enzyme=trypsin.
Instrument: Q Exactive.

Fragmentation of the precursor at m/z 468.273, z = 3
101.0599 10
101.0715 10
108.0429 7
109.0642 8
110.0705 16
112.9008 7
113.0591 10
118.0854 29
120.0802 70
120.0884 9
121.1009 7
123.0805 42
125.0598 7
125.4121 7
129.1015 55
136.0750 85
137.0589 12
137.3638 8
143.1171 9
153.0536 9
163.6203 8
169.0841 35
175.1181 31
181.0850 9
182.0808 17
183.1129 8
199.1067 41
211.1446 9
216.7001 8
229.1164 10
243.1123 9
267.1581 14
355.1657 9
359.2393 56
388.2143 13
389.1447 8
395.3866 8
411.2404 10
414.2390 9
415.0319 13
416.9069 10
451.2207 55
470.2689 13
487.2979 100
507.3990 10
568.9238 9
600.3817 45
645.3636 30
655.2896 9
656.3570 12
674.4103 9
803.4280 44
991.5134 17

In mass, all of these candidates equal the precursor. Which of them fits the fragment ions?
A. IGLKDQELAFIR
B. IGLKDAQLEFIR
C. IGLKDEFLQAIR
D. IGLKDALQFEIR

C, peptide IGLKDEFLQAIR.

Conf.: 0.99
Interpreted peaks: 175.1181 -> y1 +R, 359.2393 -> y3 +AI, 487.2979 -> y4 +Q, 600.3817 -> y5 +L, 991.5134 -> y8 +DEF, 645.3636 -> y11²⁺ +GLK, 656.3570 -> b6, 803.4280 -> b7 +F, 470.2689 -> y4-NH3, 143.1171 -> a2, 101.0715 -> imm(Q), 120.0802 -> imm(F)